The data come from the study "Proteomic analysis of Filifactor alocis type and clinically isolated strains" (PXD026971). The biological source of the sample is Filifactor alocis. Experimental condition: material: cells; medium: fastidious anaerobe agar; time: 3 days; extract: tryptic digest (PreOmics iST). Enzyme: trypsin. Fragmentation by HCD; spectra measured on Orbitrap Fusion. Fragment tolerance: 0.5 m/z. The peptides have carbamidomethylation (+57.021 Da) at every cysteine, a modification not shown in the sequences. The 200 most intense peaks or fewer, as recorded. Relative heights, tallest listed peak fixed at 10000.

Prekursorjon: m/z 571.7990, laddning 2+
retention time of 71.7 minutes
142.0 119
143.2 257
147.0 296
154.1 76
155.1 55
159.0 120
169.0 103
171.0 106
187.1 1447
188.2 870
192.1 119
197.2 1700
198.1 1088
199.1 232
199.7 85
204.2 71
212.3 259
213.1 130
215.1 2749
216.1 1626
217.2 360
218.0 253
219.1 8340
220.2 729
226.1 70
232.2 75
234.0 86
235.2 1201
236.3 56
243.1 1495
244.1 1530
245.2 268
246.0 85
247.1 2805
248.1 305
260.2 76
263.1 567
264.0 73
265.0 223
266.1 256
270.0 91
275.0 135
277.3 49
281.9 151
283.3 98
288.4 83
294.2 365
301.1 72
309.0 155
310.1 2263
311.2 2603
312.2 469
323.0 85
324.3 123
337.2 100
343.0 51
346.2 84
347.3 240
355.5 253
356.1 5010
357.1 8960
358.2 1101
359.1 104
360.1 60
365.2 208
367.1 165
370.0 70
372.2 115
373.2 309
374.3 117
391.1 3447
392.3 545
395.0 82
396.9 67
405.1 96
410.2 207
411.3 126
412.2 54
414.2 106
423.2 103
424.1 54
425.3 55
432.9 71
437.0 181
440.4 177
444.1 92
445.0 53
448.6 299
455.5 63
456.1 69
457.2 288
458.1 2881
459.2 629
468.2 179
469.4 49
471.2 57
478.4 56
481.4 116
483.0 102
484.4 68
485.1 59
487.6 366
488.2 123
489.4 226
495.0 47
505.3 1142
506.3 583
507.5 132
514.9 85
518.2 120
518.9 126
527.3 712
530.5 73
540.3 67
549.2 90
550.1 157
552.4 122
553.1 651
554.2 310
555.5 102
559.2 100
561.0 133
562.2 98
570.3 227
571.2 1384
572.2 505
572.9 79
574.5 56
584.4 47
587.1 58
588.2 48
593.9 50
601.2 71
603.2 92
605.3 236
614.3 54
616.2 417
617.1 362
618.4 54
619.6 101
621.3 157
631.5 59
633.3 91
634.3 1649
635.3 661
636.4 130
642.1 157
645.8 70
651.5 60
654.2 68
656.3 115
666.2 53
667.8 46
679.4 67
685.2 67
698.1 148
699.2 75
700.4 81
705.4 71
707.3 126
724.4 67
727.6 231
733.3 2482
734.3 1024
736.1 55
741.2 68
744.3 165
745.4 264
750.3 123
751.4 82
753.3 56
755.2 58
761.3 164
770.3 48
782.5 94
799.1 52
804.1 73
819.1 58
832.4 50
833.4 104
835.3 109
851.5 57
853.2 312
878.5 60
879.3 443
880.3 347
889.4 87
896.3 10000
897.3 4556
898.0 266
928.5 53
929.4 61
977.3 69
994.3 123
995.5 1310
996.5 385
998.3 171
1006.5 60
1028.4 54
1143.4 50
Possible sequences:
1. FVYVENPFK: secure
Modifications: none
Calculated mass: 1141.5808 Da
Precursor error: +2.3 ppm
Matched intensity: 38%
Backbone bonds with an ion: 8 of 8
Species: Filifactor alocis
Marked peaks:
896.3  y7
219.1  a2
897.3  y7 13C
391.1  y3
247.1  b2
733.3  y6
634.3  y5
995.5  y8
505.3  y4
635.3  y5 13C
879.3  y7-NH3
616.2  y5-H2O
294.2  y2
373.2  y3-H2O
147.0  y1
410.2  b3